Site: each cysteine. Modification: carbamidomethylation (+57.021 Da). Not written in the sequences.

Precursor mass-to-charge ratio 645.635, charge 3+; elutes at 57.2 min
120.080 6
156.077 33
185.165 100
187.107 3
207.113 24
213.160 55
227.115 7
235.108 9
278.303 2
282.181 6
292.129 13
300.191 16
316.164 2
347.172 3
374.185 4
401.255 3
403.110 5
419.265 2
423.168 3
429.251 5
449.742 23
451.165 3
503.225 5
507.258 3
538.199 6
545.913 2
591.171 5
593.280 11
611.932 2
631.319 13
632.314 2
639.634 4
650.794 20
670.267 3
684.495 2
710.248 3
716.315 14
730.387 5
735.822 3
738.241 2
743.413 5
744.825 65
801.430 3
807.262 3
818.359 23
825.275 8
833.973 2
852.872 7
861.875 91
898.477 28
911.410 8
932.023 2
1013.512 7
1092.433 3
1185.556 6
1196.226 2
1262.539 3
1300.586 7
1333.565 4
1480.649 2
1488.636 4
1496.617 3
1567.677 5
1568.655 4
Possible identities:
* LVSFGMDGDDPAVKEFAH 0.99
Theoretical neutral mass: 1933.8880 Da
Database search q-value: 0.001
Species: Schizosaccharomyces pombe
Precursor neutral mass: 1933.883 Da
Matched peaks:
- y1, 156.08
- y2, 227.12
- y3, 374.19
- y4, 503.23
- y5, 631.32
- y5++, 316.16
- y6, 730.39
- y7, 801.43
- y8, 898.48
- y8++, 449.74
- y9, 1013.51
- y9++, 507.26
- y11, 1185.56
- y11++, 593.28
- y12, 1300.59
- y12++, 650.79
- y13++, 716.32
- y14, 1488.64
- y14++, 744.83
- y15++, 818.36
- y15+++, 545.91
- y16++, 861.88
- y17++, 911.41
- b2, 213.16
- b3, 300.19
- y14-H2O++, 735.82
- y16-H2O++, 852.87
- b3-H2O, 282.18
- b4-H2O, 429.25
- a2, 185.17
- precursor-H2O+++, 639.63
- internal-VS, 187.11
- internal-SF-CO, 207.11
- internal-SF, 235.11
- internal-SFG, 292.13
- internal-DGDD, 403.11
- internal-SFGM, 423.17
- internal-FGMD, 451.17
- imm. F, 120.08

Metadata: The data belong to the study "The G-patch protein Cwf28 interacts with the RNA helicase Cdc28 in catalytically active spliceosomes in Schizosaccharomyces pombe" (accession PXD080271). Species: Schizosaccharomyces pombe. The study asks which proteins associate with the essential fission yeast G-patch protein Cwf28, to place it within the spliceosome. Native Cwf28-containing complexes were isolated by tandem affinity purification from a TAP-tagged strain and identified by LC-MS/MS. Two biological replicates were each measured in technical duplicate, with no control pulldown. Conditions of this sample: strain: h- cwf28-TAP::KanMX4; genotype: Cwf28 C-terminally TAP-tagged; material: tandem affinity purification eluate from cells; treatment: bait: Cwf28-TAP; medium: YE + 5S, 32 °C; extract: tandem affinity purification, tryptic digest. Proteolytic enzyme: trypsin. These are HCD spectra acquired on LTQ Orbitrap Elite.